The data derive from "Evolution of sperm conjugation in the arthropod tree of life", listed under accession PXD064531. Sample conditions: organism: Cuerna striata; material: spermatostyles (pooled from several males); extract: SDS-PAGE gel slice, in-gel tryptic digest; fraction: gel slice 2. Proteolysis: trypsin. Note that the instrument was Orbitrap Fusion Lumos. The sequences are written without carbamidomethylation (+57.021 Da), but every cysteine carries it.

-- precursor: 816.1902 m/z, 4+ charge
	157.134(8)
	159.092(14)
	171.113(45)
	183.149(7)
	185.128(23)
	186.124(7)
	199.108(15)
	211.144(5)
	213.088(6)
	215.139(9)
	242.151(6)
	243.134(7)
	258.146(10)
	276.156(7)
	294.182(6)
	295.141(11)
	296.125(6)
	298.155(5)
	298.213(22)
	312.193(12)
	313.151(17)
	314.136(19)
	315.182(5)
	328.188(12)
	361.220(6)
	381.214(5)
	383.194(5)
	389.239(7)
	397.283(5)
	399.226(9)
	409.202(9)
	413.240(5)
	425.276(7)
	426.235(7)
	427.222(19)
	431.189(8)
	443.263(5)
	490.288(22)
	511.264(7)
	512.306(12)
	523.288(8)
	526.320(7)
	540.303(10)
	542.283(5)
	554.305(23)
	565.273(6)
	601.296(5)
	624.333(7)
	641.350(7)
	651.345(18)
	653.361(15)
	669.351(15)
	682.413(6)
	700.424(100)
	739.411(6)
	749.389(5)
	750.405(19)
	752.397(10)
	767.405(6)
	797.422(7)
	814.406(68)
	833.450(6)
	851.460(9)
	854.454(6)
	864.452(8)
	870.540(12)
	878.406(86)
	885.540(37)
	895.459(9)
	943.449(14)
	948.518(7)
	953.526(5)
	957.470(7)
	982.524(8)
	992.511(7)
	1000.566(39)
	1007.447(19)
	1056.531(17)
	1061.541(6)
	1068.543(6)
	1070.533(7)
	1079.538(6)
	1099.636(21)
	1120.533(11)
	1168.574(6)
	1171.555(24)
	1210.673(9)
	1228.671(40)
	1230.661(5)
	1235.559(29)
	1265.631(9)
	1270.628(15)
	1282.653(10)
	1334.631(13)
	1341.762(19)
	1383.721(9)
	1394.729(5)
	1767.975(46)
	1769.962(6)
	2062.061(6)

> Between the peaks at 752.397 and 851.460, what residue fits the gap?
The gap comes to 99.063. The residue that fits is valine (V), residue mass 99.068.

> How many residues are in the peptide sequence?
29 amino acid residues.

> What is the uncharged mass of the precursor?
(m/z − 1.00728) × 4 = 3260.732 Da.

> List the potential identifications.
  TPPSQLQVNQSWKPDTLIEVDGKPITLEK (0.99)

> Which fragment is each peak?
{"y6": 700.424, "y16": 1767.975, "a2": 171.113, "y11": 1228.671, "y9": 1000.566, "y8": 885.540, "y4": 490.288, "y10": 1099.636, "int. PDTL": 427.222, "y12": 1341.762, "int. PDT": 314.136, "int. PPSQLQ": 651.345, "int. PSQ": 313.151, "int. PSQLQV": 653.361, "int. PDTLIE": 669.351, "b2": 199.108, "immonium W": 159.092, "int. PIT": 312.193, "int. PSQ-18": 295.141, "y2-18": 258.146, "int. PDTLI": 540.303, "b7": 752.397, "y11-18": 1210.673, "b8": 851.460, "int. PPSQL": 523.288, "y2": 276.156, "int. PSQL": 426.235, "y3": 389.239, "int. PITL": 425.276, "b6": 624.333, "int. PIT-18": 294.182, "y6-18": 682.413, "int. PDT-18": 296.125, "b8-18": 833.450, "b4": 383.194}
Another precursor seems to contribute: AILVDLEPGTM(ox)DSVR, charge 2, m/z 816.42; its peaks: b2 185.128, b3 298.213, y3 361.220, b4 397.283, b5 512.306, y8 878.406, y9 1007.447, y10 1120.533, y11 1235.559, y12 1334.631